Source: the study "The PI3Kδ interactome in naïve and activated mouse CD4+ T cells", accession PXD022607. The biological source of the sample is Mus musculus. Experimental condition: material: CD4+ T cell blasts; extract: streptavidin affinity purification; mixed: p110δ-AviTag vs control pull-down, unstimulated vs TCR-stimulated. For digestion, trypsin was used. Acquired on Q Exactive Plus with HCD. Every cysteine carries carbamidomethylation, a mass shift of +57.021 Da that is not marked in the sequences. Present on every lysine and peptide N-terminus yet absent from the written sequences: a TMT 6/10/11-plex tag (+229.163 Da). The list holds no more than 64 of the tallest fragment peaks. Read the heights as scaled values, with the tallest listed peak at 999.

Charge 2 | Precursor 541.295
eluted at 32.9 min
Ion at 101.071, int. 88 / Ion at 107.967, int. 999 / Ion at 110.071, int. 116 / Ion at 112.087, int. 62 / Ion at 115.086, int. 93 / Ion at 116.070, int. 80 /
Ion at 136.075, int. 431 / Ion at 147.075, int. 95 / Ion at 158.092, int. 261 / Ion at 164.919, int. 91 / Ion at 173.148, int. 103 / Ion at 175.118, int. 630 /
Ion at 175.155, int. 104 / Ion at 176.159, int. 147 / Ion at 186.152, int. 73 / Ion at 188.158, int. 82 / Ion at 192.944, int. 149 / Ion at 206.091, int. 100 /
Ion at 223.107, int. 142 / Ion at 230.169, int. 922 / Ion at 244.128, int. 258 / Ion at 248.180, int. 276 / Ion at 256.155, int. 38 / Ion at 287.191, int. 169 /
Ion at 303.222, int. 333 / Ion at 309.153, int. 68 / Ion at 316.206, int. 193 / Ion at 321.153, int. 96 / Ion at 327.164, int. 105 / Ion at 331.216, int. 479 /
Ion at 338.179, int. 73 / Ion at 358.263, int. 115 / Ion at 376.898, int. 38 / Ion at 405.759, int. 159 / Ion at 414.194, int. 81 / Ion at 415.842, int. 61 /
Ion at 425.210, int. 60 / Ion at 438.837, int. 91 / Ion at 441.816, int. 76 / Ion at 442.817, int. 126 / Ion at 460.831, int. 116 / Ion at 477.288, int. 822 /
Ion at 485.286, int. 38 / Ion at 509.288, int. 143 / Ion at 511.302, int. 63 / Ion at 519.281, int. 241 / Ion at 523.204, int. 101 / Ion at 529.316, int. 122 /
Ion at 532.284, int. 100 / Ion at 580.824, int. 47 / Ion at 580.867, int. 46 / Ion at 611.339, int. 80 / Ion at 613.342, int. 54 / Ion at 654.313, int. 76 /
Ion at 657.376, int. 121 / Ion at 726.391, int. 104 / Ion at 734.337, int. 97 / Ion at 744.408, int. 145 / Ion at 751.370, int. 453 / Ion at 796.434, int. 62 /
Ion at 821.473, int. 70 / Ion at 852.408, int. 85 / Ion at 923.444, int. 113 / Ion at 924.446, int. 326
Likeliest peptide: TPTQSYR (99%)
Formula: C44[13C]4H77N12[15N]O15 | Calculated mass: 1080.5767 Da | Cleavages seen: 6 of 6 | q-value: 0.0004 | Organism: Mus musculus | Neutral mass: 1080.575 Da
Fragment annotation: y1 = 175.118, y2 = 338.179, y3 = 425.210, y5 = 654.313, y6 = 751.370, b1 = 331.216, b3 = 529.316, b4 = 657.376, b5 = 744.408, y1-NH3 = 158.092, y2-NH3 = 321.153, y6-NH3 = 734.337, b3-H2O = 511.302, b5-H2O = 726.391, a1 = 303.222, prec-H2O^2+ = 532.284, int. PTQ-H2O = 309.153, int. PTQ = 327.164, int. PTQS = 414.194, immonium Q = 101.071, immonium R-NH3 = 112.087, immonium Y = 136.075, tag ion = 230.169